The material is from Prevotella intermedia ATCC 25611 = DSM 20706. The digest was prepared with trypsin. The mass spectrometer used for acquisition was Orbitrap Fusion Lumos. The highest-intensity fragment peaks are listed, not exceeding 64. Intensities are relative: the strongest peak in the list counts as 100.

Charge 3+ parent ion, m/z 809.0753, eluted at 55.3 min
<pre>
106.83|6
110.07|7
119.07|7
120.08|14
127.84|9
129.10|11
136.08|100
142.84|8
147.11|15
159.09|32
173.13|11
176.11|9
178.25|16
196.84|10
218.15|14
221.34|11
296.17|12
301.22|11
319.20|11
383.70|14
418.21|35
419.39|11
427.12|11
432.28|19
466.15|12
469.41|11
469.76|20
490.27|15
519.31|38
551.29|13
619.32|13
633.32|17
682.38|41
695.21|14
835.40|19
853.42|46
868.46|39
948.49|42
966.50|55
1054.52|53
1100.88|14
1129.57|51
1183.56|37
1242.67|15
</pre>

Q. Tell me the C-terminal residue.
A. K = lysine.

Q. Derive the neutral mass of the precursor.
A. 2424.204 Da, obtained as 3 × (m/z − 1.00728).

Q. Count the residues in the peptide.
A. Its length is 21 residues.

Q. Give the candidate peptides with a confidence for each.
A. PAALHEFSLYLEGEWYSLTAK, 99%

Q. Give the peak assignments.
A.
| m/z | ion |
|---|---|
| 110.07 | imm H |
| 120.08 | imm F |
| 129.10 | y1-H2O |
| 136.08 | imm Y |
| 147.11 | y1 |
| 159.09 | imm W |
| 218.15 | y2 |
| 319.20 | y3 |
| 383.70 | b7²⁺ |
| 418.21 | b8-H2O²⁺ |
| 432.28 | y4 |
| 490.27 | b5 |
| 519.31 | y5 |
| 619.32 | b6 |
| 682.38 | y6 |
| 835.40 | b8-H2O |
| 853.42 | b8 |
| 868.46 | y7 |
| 948.49 | b9-H2O |
| 966.50 | b9 |
| 1054.52 | y9 |
| 1129.57 | b10 |
| 1183.56 | y10 |

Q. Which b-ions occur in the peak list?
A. b5, b6, b7, b8, b9 and b10.